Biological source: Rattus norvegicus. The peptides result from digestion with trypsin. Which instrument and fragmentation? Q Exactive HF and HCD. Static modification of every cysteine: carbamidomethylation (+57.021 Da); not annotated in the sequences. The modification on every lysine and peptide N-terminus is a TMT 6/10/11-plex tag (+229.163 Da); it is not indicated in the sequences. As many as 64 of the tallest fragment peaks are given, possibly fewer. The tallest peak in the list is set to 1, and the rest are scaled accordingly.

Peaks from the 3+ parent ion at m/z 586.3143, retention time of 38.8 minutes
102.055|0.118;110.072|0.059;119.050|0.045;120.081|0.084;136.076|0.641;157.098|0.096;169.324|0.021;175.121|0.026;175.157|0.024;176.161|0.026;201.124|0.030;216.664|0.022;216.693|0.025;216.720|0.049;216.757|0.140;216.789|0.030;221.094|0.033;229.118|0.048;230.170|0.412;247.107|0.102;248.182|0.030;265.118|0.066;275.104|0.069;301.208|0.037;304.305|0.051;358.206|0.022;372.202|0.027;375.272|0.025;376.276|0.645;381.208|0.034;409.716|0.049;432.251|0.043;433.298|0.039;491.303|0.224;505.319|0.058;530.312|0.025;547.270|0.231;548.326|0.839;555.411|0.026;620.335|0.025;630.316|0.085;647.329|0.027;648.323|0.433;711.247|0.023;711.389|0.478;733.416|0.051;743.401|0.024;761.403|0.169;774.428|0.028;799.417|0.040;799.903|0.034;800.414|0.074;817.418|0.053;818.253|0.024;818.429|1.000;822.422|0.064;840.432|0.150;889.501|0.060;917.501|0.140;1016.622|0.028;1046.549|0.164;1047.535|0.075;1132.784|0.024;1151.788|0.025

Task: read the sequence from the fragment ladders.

In neutral form, the 3+ precursor at m/z 586.3143 has a mass of 1755.921 Da.

For the y series, read from the C-terminus and start from water plus a proton (19.018):
y1 376.276: +357.258 = K(+229.16)
y2 491.303: +115.027 = D
y3 548.326: +57.023 = G
y4 711.389: +163.063 = Y
y5 840.432: +129.043 = E
How far from the last y ion to MH+? 916.50 = an unresolved gap

Reading the b ions from the N-terminus, with a proton (1.007) as the start:
b1 301.208: +300.201 = A with the terminal +229.16
b2 432.251: +131.043 = M
b3 547.270: +115.019 = D
b4 648.323: +101.053 = T
b5 761.403: +113.080 = L/I
b6 818.429: +57.026 = G
b7 917.501: +99.072 = V
b8 1046.549: +129.048 = E

The matched sequence, AMDTLGVEYGDK, has a theoretical mass of 1755.912 Da. Caveat: nothing in these steps tells L from I.

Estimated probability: 99%
Interpreted peaks: 102.055 = E immonium; 136.076 = Y immonium; 157.098 = internal GV; 201.124 = internal VE-CO; 221.094 = internal YG; 229.118 = internal VE; 230.170 = tag ion; 301.208 = b1; 376.276 = y1; 432.251 = b2; 491.303 = y2; 530.312 = y3-H2O; 547.270 = b3; 548.326 = y3; 630.316 = b4-H2O; 648.323 = b4; 711.389 = y4; 733.416 = a5; 743.401 = b5-H2O; 761.403 = b5; 800.414 = b6-H2O; 818.429 = b6; 822.422 = y5-H2O; 840.432 = y5; 889.501 = a7; 917.501 = b7; 1046.549 = b8